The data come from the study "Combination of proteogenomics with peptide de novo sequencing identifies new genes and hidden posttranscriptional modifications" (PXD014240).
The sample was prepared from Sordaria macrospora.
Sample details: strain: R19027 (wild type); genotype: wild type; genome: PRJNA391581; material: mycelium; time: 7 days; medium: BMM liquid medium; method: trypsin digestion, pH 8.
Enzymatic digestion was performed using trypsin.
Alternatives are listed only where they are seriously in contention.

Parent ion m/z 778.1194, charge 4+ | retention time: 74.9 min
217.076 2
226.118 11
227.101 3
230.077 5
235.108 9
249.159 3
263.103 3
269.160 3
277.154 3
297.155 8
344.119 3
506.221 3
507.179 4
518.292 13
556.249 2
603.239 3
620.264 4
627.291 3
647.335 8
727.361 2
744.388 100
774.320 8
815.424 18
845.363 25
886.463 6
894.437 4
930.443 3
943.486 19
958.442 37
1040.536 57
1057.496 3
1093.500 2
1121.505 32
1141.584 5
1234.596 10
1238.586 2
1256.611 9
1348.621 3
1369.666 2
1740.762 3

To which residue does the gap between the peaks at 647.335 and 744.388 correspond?
Observed difference: 97.053. Matching residue: proline (P). Residue mass: 97.053.

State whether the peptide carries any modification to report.
Yes. What should be reported: oxidation on M7.

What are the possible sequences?
DFVGHAM[Oxidation]ALYLNDNYLDTPGAAPETIER
Match confidence: near certain
Competing matches: none in contention

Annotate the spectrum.
PGA internal = 226.118, PE internal = 227.101, ND internal = 230.077, a2 = 235.108, LY-28 internal = 249.159, b2 = 263.103, LY internal = 277.154, PGAA internal = 297.155, NDN internal = 344.119, YLND internal = 506.221, y4 = 518.292, b5 = 556.249, b6 = 627.291, y5 = 647.335, y6-17 = 727.361, y6 = 744.388, b7 = 774.320, y7 = 815.424, b8 = 845.363, y8 = 886.463, y9 = 943.486, b9 = 958.442, y10 = 1040.536, b10 = 1121.505, y11 = 1141.584, b11 = 1234.596, y12 = 1256.611, b12 = 1348.621, b15 = 1740.762

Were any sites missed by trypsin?
None.

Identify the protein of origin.
Rab GDP dissociation inhibitor (SMACR_01701, A0A8S9A132), residues 193 to 220.

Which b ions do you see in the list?
b2, b5, b6, b7, b8, b9, b10, b11, b12 and b15.